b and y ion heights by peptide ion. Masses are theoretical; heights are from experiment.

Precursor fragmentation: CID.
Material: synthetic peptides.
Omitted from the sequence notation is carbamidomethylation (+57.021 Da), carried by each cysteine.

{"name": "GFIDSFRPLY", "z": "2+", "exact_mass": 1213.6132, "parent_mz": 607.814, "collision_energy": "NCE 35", "peaks": [[182.081, 48, "y(1)"], [205.097, 125, "b(2)"], [295.165, 36, "y(2)"], [318.181, 160, "b(3)"], [348.197, 1, "y(5)^2"], [392.218, 711, "y(3)"], [412.208, 3, "b(7)^2"], [433.208, 133, "b(4)"], [449.227, 2, "y(7)^2"], [460.735, 30, "b(8)^2"], [505.769, 422, "y(8)^2"], [517.277, 283, "b(9)^2"], [520.240, 195, "b(5)"], [548.319, 420, "y(4)"], [579.303, 41, "y(9)^2"], [667.309, 162, "b(6)"], [695.388, 393, "y(5)"], [782.420, 374, "y(6)"], [823.410, 999, "b(7)"], [897.446, 717, "y(7)"], [920.462, 18, "b(8)"], [1010.531, 181, "y(8)"], [1033.547, 219, "b(9)"]]}

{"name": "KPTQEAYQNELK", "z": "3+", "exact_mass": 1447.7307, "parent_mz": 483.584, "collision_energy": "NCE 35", "peaks": [[147.113, 41, "y(1)"], [195.123, 87, "y(3)^2"], [226.155, 156, "b(2)"], [228.134, 18, "b(4)^2"], [252.145, 37, "y(4)^2"], [260.197, 91, "y(2)"], [292.656, 144, "b(5)^2"], [316.174, 117, "y(5)^2"], [327.203, 55, "b(3)"], [328.174, 639, "b(6)^2"], [389.239, 112, "y(3)"], [397.706, 501, "y(6)^2"], [409.706, 478, "b(7)^2"], [433.224, 122, "y(7)^2"], [455.261, 120, "b(4)"], [473.735, 445, "b(8)^2"], [497.746, 30, "y(8)^2"], [503.282, 587, "y(4)"], [530.757, 64, "b(9)^2"], [584.304, 293, "b(5)"], [595.278, 262, "b(10)^2"], [612.299, 172, "y(10)^2"], [631.341, 999, "y(5)"], [651.820, 438, "b(11)^2"], [655.341, 589, "b(6)"], [660.825, 37, "y(11)^2"], [794.404, 842, "y(6)"], [818.404, 167, "b(7)"], [865.441, 66, "y(7)"], [946.463, 10, "b(8)"], [994.484, 9, "y(8)"], [1060.506, 1, "b(9)"], [1122.543, 4, "y(9)"]]}

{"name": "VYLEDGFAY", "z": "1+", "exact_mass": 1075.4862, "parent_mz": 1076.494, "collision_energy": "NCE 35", "peaks": [[376.223, 20, "b(3)"], [400.187, 4, "y(3)"], [457.208, 17, "y(4)"], [505.266, 46, "b(4)"], [572.235, 63, "y(5)"], [620.293, 193, "b(5)"], [677.314, 87, "b(6)"], [701.278, 87, "y(6)"], [814.362, 158, "y(7)"], [824.383, 738, "b(7)"], [895.420, 999, "b(8)"], [977.425, 11, "y(8)"]]}

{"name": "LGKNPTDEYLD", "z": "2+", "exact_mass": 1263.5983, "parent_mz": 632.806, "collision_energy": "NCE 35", "peaks": [[247.129, 156, "y(2)"], [299.208, 83, "b(3)"], [306.179, 3, "b(6)^2"], [363.693, 14, "b(7)^2"], [410.192, 104, "y(3)"], [413.251, 430, "b(4)"], [428.214, 27, "b(8)^2"], [509.746, 295, "b(9)^2"], [510.303, 129, "b(5)"], [539.235, 123, "y(4)"], [547.754, 57, "y(9)^2"], [566.288, 999, "b(10)^2"], [576.264, 75, "y(10)^2"], [611.351, 221, "b(6)"], [654.262, 33, "y(5)"], [726.378, 265, "b(7)"], [755.309, 37, "y(6)"], [852.362, 406, "y(7)"], [855.421, 326, "b(8)"], [966.405, 132, "y(8)"], [1018.484, 775, "b(9)"], [1094.500, 55, "y(9)"], [1131.568, 43, "b(10)"], [1151.521, 56, "y(10)"]]}

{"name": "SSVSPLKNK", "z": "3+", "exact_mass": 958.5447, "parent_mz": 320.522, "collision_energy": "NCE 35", "peaks": [[131.081, 1, "y(2)^2"], [147.113, 96, "y(1)"], [175.071, 136, "b(2)"], [195.129, 1, "y(3)^2"], [251.671, 1, "y(4)^2"], [261.156, 7, "y(2)"], [274.140, 6, "b(3)"], [300.197, 111, "y(5)^2"], [343.713, 171, "y(6)^2"], [350.205, 1, "b(7)^2"], [361.172, 2, "b(4)"], [389.251, 14, "y(3)"], [393.248, 999, "y(7)^2"], [407.227, 23, "b(8)^2"], [436.764, 281, "y(8)^2"], [458.225, 2, "b(5)"], [502.335, 3, "y(4)"], [571.309, 1, "b(6)"], [599.388, 45, "y(5)"], [686.420, 3, "y(6)"], [699.404, 1, "b(7)"]]}

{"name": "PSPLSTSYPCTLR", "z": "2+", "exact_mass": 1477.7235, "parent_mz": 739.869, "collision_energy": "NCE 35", "peaks": [[282.145, 9, "b(3)"], [288.203, 22, "y(2)"], [389.251, 16, "y(3)"], [395.229, 85, "b(4)"], [405.202, 22, "y(6)^2"], [448.718, 7, "y(7)^2"], [482.261, 70, "b(5)"], [499.242, 50, "y(8)^2"], [549.281, 27, "y(4)"], [583.309, 21, "b(6)"], [599.300, 12, "y(10)^2"], [646.334, 474, "y(5)"], [647.827, 999, "y(11)^2"], [670.341, 22, "b(7)"], [691.343, 120, "y(12)^2"], [809.397, 183, "y(6)"], [833.404, 69, "b(8)"], [896.429, 140, "y(7)"], [930.457, 17, "b(9)"], [997.477, 98, "y(8)"], [1084.509, 151, "y(9)"], [1090.487, 6, "b(10)"], [1191.535, 5, "b(11)"], [1197.593, 18, "y(10)"], [1294.646, 56, "y(11)"], [1304.619, 48, "b(12)"], [1381.678, 10, "y(12)"]]}

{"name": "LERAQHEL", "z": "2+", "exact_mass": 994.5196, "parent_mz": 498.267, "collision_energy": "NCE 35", "peaks": [[243.134, 196, "b(2)"], [261.145, 27, "y(2)"], [299.153, 17, "y(5)^2"], [299.669, 2, "b(5)^2"], [368.198, 207, "b(6)^2"], [377.204, 76, "y(6)^2"], [398.203, 105, "y(3)"], [399.235, 35, "b(3)"], [432.720, 999, "b(7)^2"], [441.725, 355, "y(7)^2"], [470.272, 22, "b(4)"], [526.262, 4, "y(4)"], [597.299, 16, "y(5)"], [598.331, 144, "b(5)"], [735.390, 311, "b(6)"], [753.400, 20, "y(6)"], [864.432, 11, "b(7)"], [882.443, 14, "y(7)"]]}

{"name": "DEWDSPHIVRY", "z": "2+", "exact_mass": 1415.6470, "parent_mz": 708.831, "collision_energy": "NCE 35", "peaks": [[245.077, 86, "b(2)"], [338.182, 327, "y(2)"], [344.200, 98, "y(5)^2"], [392.727, 66, "y(6)^2"], [431.156, 100, "b(3)"], [434.167, 1, "b(7)^2"], [436.243, 107, "y(7)^2"], [437.251, 530, "y(3)"], [493.756, 75, "y(8)^2"], [540.243, 8, "b(9)^2"], [546.183, 140, "b(4)"], [550.335, 314, "y(4)"], [586.796, 999, "y(9)^2"], [618.294, 679, "b(10)^2"], [633.215, 172, "b(5)"], [651.317, 382, "y(10)^2"], [687.394, 133, "y(5)"], [730.268, 10, "b(6)"], [784.446, 950, "y(6)"], [867.327, 230, "b(7)"], [871.478, 622, "y(7)"], [980.411, 355, "b(8)"], [986.505, 401, "y(8)"], [1079.479, 309, "b(9)"], [1172.585, 84, "y(9)"], [1235.580, 10, "b(10)"]]}

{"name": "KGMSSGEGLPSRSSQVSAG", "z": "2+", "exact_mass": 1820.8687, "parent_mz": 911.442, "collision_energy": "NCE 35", "peaks": [[317.164, 12, "b(3)"], [333.177, 4, "y(4)"], [404.196, 15, "b(4)"], [424.203, 5, "b(9)^2"], [461.235, 8, "y(5)"], [488.246, 6, "y(10)^2"], [491.228, 19, "b(5)"], [516.245, 6, "b(11)^2"], [548.250, 12, "b(6)"], [548.267, 12, "y(6)"], [573.299, 8, "y(12)^2"], [594.296, 14, "b(12)^2"], [635.299, 6, "y(7)"], [637.812, 8, "b(13)^2"], [637.820, 8, "y(13)^2"], [666.331, 5, "y(14)^2"], [677.292, 162, "b(7)"], [681.328, 37, "b(14)^2"], [709.847, 14, "y(15)^2"], [734.314, 39, "b(8)"], [745.357, 163, "b(15)^2"], [753.363, 9, "y(16)^2"], [791.401, 31, "y(8)"], [794.891, 448, "b(16)^2"], [838.407, 255, "b(17)^2"], [847.394, 539, "y(18)^2"], [847.398, 539, "b(9)"], [873.926, 459, "b(18)^2"], [878.433, 103, "y(9)"], [944.451, 18, "b(10)"], [975.485, 999, "y(10)"], [1031.483, 19, "b(11)"], [1088.569, 68, "y(11)"], [1145.591, 347, "y(12)"], [1187.584, 33, "b(12)"], [1274.616, 67, "b(13)"], [1274.634, 67, "y(13)"], [1331.655, 104, "y(14)"], [1361.648, 36, "b(14)"], [1418.687, 85, "y(15)"], [1489.706, 18, "b(15)"], [1505.719, 93, "y(16)"], [1588.775, 11, "b(16)"], [1636.760, 22, "y(17)"], [1675.807, 4, "b(17)"], [1693.781, 92, "y(18)"]]}

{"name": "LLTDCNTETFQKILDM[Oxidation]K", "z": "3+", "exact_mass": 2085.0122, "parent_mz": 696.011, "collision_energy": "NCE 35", "peaks": [[227.175, 35, "b(2)"], [294.148, 154, "y(2)"], [318.175, 1, "y(5)^2"], [328.223, 11, "b(3)"], [382.223, 3, "y(6)^2"], [409.175, 5, "y(3)"], [443.250, 9, "b(4)"], [519.786, 2, "y(8)^2"], [522.259, 5, "y(4)"], [570.310, 17, "y(9)^2"], [603.281, 7, "b(5)"], [635.343, 13, "y(5)"], [717.324, 5, "b(6)"], [726.345, 2, "b(12)^2"], [742.377, 23, "y(12)^2"], [763.438, 5, "y(6)"], [782.887, 11, "b(13)^2"], [822.392, 97, "y(13)^2"], [839.429, 6, "b(14)^2"], [879.906, 124, "y(14)^2"], [891.497, 4, "y(7)"], [896.943, 189, "b(15)^2"], [930.429, 999, "y(15)^2"], [947.414, 3, "b(8)"], [986.971, 35, "y(16)^2"], [1038.565, 1, "y(8)"], [1048.462, 1, "b(9)"], [1139.613, 1, "y(9)"], [1195.530, 1, "b(10)"], [1323.589, 2, "b(11)"], [1451.683, 1, "b(12)"], [1758.804, 1, "y(14)"]]}

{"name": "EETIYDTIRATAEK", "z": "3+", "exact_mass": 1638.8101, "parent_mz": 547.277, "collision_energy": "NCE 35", "peaks": [[259.092, 10, "b(2)"], [260.142, 1, "y(5)^2"], [276.155, 3, "y(2)"], [338.193, 10, "y(6)^2"], [347.193, 5, "y(3)"], [360.140, 4, "b(3)"], [394.735, 9, "y(7)^2"], [445.259, 23, "y(8)^2"], [448.240, 29, "y(4)"], [473.224, 4, "b(4)"], [502.772, 206, "y(9)^2"], [519.277, 27, "y(5)"], [561.277, 1, "b(9)^2"], [584.304, 999, "y(10)^2"], [636.288, 1, "b(5)"], [640.846, 129, "y(11)^2"], [647.320, 1, "b(11)^2"], [675.378, 2, "y(6)"], [691.370, 135, "y(12)^2"], [747.360, 3, "b(13)^2"], [751.314, 2, "b(6)"], [755.891, 13, "y(13)^2"], [788.462, 1, "y(7)"], [852.362, 1, "b(7)"], [889.510, 1, "y(8)"], [965.446, 1, "b(8)"]]}

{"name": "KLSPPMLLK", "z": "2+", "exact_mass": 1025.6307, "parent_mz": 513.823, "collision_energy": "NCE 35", "peaks": [[147.113, 11, "y(1)"], [242.186, 118, "b(2)"], [252.664, 6, "y(4)^2"], [260.197, 48, "y(2)"], [262.166, 2, "b(5)^2"], [301.191, 11, "y(5)^2"], [329.218, 77, "b(3)"], [349.717, 21, "y(6)^2"], [373.281, 15, "y(3)"], [384.228, 16, "b(7)^2"], [393.233, 14, "y(7)^2"], [440.770, 9, "b(8)^2"], [449.775, 6, "y(8)^2"], [523.324, 5, "b(5)"], [601.374, 43, "y(5)"], [654.364, 13, "b(6)"], [698.427, 338, "y(6)"], [767.448, 121, "b(7)"], [785.459, 999, "y(7)"], [880.532, 185, "b(8)"], [898.543, 676, "y(8)"]]}

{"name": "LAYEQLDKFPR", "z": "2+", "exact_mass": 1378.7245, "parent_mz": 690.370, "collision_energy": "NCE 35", "peaks": [[272.172, 201, "y(2)"], [348.192, 45, "b(3)"], [388.227, 6, "y(6)^2"], [419.240, 363, "y(3)"], [452.256, 66, "y(7)^2"], [477.234, 68, "b(4)"], [481.253, 1, "b(8)^2"], [516.777, 113, "y(8)^2"], [547.335, 997, "y(4)"], [598.309, 999, "y(9)^2"], [603.314, 10, "b(10)^2"], [605.293, 117, "b(5)"], [633.828, 298, "y(10)^2"], [662.362, 370, "y(5)"], [718.377, 82, "b(6)"], [775.446, 324, "y(6)"], [833.404, 339, "b(7)"], [903.505, 421, "y(7)"], [961.499, 67, "b(8)"], [1032.547, 213, "y(8)"], [1108.567, 195, "b(9)"], [1195.611, 140, "y(9)"], [1205.620, 28, "b(10)"], [1266.648, 10, "y(10)"]]}